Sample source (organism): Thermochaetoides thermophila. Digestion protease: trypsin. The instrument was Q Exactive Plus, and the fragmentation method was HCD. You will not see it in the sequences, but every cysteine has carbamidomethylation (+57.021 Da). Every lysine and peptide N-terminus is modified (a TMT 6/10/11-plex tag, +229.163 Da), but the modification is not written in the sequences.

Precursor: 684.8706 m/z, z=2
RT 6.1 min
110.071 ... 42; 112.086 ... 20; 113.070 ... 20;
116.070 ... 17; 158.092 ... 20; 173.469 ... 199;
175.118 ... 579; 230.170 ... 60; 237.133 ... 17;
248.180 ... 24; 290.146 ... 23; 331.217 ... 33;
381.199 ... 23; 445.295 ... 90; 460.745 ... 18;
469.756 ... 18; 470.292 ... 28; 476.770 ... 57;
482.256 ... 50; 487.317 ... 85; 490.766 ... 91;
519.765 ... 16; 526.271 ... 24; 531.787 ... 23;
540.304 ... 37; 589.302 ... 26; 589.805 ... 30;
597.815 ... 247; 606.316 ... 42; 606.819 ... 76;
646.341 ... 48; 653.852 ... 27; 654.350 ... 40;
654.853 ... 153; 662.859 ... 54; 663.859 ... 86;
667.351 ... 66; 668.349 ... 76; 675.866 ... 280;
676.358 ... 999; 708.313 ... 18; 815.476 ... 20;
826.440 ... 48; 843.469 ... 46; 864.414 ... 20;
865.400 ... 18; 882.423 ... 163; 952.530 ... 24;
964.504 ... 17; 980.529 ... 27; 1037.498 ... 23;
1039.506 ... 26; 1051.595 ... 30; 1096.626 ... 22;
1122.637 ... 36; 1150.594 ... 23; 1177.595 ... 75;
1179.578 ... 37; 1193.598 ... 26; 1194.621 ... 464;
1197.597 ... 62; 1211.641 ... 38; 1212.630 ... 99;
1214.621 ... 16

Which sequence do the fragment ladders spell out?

For the precursor at m/z 684.8706 in charge state 2+, the neutral mass is 1367.727 Da.

With water plus a proton (19.018) as the starting point, the y ladder from the C-terminus reads:
y1 175.118: +156.100 = R
y2 290.146: +115.028 = D
y4 526.271: +236.125 = possibly H + V (order not shown)
y? 882.423: +356.152 = a gap, left open
End of the y ladder to MH+: 486.31 = possibly R + T, after taking off the terminal +229.16 (order not shown)

Here is the b series, read from the N-terminus and starting from a proton (1.007):
b1 331.217: +330.210 = T with the terminal +229.16
b2 487.317: +156.100 = R
b? 843.469: +356.152 = a gap, left open
b? 980.529: +137.060 = H
b? 1194.621: +214.092 = possibly D + V (order not shown)
Beyond the last b ion, up to the whole peptide (MH+, less water): 156.10 = R

b 980.529 plus y 290.146 differs from the neutral mass plus two protons by 99.07 = V

That gives TR(356.152 Da)HVDR; these steps do not settle the rest.

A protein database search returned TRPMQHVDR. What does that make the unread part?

356.152: PMQ, 356.152 by calculation
The whole peptide comes to 1367.729 Da, against 1367.727 measured.

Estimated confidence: 0.98
Peak labels: 175.118 [y1], 290.146 [y2], 526.271 [y4], 882.423 [y7], 519.765 [y8²⁺], 331.217 [b1], 487.317 [b2], 843.469 [b5], 980.529 [b6], 490.766 [b6²⁺], 540.304 [b7²⁺], 1194.621 [b8], 597.815 [b8²⁺], 158.092 [y1-NH3], 864.414 [y7-H2O], 865.400 [y7-NH3], 470.292 [b2-NH3], 826.440 [b5-NH3], 482.256 [b6-NH3²⁺], 531.787 [b7-NH3²⁺], 1177.595 [b8-NH3], 589.302 [b8-NH3²⁺], 815.476 [a5], 952.530 [a6], 675.866 [precursor-H2O²⁺], 676.358 [precursor-NH3²⁺], 237.133 [internal HV], 708.313 [internal PMQHVD], 110.071 [imm(H)], 112.086 [imm(R-NH3)], 230.170 [intact tag], 589.805 [b8-NH3²⁺ 13C]